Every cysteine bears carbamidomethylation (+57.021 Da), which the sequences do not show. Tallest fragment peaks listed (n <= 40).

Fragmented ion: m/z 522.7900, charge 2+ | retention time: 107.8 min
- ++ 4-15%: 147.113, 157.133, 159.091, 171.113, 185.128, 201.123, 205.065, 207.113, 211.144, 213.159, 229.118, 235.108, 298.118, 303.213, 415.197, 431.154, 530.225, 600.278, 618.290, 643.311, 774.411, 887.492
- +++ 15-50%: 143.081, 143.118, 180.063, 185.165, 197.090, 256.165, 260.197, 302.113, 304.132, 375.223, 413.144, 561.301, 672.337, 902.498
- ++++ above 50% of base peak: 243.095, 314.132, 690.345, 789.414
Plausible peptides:
  AALVEWDLK [99%]
Mods: none | Monoisotopic mass: 1043.5651 Da | Intensity explained: 57% | Cleavages seen: 7 of 8 | Protein match: Dipeptidyl anminopeptidase (Bd2519, Q6MK90) | Order not shown by the fragments: none
Peak labels:
| m/z | ion |
|---|---|
| 143.081 | b2 |
| 147.113 | y1 |
| 157.133 | int(AL-CO) |
| 159.091 | W immonium |
| 185.128 | int(AL) |
| 185.165 | int(LV-CO) |
| 201.123 | int(VE-CO) |
| 213.159 | int(LV) |
| 229.118 | int(VE) |
| 256.165 | b3 |
| 260.197 | y2 |
| 302.113 | int(WD) |
| 375.223 | y3 |
| 413.144 | int(EWD-H2O) |
| 415.197 | int(VEW) |
| 431.154 | int(EWD) |
| 530.225 | int(VEWD) |
| 561.301 | y4 |
| 672.337 | y5-H2O |
| 690.345 | y5 |
| 789.414 | y6 |
| 902.498 | y7 |

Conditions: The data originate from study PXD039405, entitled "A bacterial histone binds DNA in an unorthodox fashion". Digestion protease: trypsin. For these spectra the fragmentation method was HCD.